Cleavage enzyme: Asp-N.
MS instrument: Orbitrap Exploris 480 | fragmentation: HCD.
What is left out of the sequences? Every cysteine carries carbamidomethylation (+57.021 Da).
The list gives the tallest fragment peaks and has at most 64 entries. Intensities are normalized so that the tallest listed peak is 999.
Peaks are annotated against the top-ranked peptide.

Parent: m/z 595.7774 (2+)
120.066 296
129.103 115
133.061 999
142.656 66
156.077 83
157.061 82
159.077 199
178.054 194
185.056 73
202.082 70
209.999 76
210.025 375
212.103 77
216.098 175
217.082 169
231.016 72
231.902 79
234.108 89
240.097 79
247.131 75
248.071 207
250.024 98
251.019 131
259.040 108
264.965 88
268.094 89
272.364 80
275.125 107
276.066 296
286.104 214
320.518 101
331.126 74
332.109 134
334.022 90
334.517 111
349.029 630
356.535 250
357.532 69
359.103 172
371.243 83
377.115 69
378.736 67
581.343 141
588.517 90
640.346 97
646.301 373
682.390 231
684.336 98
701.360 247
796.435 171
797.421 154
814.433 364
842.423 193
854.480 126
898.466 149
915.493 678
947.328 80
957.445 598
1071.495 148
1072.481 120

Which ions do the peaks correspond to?
y(1) (120.066); y(2) (234.108); y(6) (701.360); y(7) (814.433); y(8) (915.493); b(2) (276.066); b(3) (377.115); b(5) (646.301); b(7) (842.423); b(8) (957.445); b(9) (1071.495); y(2)-H2O (216.098); y(2)-NH3 (217.082); y(3)-H2O (331.126); y(3)-NH3 (332.109); y(6)-NH3 (684.336); y(7)-H2O (796.435); y(7)-NH3 (797.421); y(8)-NH3 (898.466); b(3)-H2O (359.103); a(2) (248.071); internal TIR (371.243)

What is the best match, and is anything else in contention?
DCTIRPVDNT
Reliability: 0.99

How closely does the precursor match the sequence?
That is an error of +0.4 ppm, since the calculated m/z is 595.7771.

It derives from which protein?
Transcription factor GAGA-like isoform X1 (LOC113499264, A0A7E5W4E5), residues 730 to 739.

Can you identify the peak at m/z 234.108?
The peak at m/z 234.108 is the ion y(2), which here means the last 2 residues (NT), charge 1+.

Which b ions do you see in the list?
b2, b3, b5, b7, b8 and b9.